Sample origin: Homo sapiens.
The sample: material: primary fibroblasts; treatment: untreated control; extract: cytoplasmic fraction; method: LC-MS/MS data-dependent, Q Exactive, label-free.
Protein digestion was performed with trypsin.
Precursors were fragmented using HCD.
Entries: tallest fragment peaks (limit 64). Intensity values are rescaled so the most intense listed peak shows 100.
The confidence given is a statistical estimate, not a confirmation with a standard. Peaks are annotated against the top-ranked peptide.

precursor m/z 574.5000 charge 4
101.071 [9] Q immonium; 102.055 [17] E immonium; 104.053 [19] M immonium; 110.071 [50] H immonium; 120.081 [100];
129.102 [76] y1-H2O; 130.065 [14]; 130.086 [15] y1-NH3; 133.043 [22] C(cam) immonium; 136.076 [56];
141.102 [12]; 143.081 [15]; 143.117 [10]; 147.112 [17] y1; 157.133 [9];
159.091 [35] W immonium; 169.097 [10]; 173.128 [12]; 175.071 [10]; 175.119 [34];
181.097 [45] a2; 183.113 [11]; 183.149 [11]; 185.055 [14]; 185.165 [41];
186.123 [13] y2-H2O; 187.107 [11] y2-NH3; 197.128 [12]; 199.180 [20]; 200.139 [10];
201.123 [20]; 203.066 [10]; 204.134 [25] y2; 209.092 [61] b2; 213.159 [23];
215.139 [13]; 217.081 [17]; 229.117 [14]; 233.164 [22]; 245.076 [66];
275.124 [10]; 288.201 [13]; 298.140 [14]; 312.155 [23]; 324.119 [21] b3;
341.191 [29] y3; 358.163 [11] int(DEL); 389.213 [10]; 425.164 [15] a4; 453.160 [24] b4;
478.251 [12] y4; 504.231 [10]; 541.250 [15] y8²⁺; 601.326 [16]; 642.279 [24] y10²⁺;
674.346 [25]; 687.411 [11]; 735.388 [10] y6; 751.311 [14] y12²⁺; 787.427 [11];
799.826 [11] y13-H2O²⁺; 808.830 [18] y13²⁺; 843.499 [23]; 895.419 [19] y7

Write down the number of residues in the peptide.
A total of 19 residues.

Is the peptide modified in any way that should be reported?
Yes. Modification(s): cyclisation to pyroglutamate on the N-terminus and carbamidomethylation on C13.

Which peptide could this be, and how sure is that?
[-17.0265]-QPDELLDSMSDWC[+57.0215]KEHHGK
Match confidence: 99%
Not ruled out: -

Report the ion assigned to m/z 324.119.
Identity of m/z 324.119: b3 - the first 3 residues (QPD), charge 1+.

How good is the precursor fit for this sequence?
The theoretical m/z is 574.5006, which gives an error of -1.0 ppm.